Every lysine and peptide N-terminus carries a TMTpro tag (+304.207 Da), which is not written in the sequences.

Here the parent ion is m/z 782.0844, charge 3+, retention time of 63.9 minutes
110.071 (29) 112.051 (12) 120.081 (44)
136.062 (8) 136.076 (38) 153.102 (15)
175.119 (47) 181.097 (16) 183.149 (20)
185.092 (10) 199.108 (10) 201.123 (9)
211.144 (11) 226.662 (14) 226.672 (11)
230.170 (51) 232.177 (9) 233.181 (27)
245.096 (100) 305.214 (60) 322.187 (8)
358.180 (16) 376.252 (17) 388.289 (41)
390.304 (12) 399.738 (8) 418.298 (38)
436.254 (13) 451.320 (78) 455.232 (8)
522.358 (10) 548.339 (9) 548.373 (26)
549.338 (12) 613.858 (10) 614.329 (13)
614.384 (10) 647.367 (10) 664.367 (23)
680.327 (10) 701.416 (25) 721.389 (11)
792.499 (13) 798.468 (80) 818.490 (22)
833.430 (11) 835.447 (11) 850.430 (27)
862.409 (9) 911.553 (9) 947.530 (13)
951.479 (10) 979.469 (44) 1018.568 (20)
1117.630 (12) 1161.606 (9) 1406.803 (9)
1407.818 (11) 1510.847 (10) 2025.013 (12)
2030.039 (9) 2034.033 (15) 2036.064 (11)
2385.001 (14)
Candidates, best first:
1. LMDGEEPLPM[+15.9949]LPSYK (prob. 0.99)
Precursor error: -1.6 ppm
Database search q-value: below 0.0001
From protein: DNA topoisomerase 2-alpha (TOP2A, P11388)
Organism: Homo sapiens
Precursor neutral mass: 2343.231 Da
Stretches of unproven order: P7-M10
Marked peaks: 136.076 -> imm Y; 305.214 -> tag ion; 358.180 -> internal LPM[+15.9949]; 390.304 -> a1+; 399.738 -> y4++; 418.298 -> b1+; 451.320 -> y1+; 455.232 -> internal PLPM[+15.9949]; 549.338 -> b2+; 614.384 -> y2+; 664.367 -> b3+; 701.416 -> y3+; 721.389 -> b4+; 798.468 -> y4+; 850.430 -> b5+; 911.553 -> y5+; 951.479 -> a6+; 979.469 -> b6+

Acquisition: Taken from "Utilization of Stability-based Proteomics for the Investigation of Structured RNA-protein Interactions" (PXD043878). The sample analysed here came from Homo sapiens. The sample: strain: LNCaP; material: nuclear lysate. Peptides were generated by digestion with trypsin. How were the spectra acquired? On Orbitrap Exploris 480, using HCD.